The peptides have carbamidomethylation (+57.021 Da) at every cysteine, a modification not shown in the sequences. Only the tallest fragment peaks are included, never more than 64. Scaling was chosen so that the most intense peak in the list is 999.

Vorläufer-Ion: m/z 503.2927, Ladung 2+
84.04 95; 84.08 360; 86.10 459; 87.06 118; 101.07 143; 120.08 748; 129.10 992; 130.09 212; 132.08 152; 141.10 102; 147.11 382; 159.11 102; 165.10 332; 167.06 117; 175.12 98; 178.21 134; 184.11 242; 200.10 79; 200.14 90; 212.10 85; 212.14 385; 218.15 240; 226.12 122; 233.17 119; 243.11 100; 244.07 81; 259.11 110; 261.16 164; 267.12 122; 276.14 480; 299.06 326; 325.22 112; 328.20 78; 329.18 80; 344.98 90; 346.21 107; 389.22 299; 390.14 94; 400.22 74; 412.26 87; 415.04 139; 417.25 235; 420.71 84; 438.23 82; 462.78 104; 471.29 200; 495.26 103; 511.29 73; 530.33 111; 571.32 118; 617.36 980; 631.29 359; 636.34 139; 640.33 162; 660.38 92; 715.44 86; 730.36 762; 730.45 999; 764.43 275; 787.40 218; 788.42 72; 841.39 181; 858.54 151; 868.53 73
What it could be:
* M[Oxidation]KISIAQAK 99%
PTMs: oxidation on M1 | Molecular formula: C43H80N12O13S | Calculated monoisotopic mass: 1004.5689 Da | Mass error: +2.0 ppm | Intensity explained: 54% | Bond coverage: 8 of 8
Fragment ions:
84.04 Imm-Q-NH3
84.08 Imm-K-NH3
86.10 Imm-L/I
101.07 Imm-Q
129.10 y1-H2O
130.09 y1-NH3
147.11 y1
200.14 y2-H2O
212.14 b2-CH4SO
218.15 y2
259.11 b2-NH3
276.14 b2
325.22 b3-CH4SO
328.20 y3-H2O
329.18 y3-NH3
346.21 y3
389.22 b3
400.22 y4-NH3
412.26 b4-CH4SO
417.25 y4
471.29 precursor-CH4SO 2+
530.33 y5
617.36 y6
660.38 b6
730.45 y7
858.54 y8

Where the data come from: organism=Borreliella burgdorferi. The sample: run type: fraction series; strain: B31-5A4; extract: total proteome, high pH reversed-phase fractionation; fraction: fraction 13.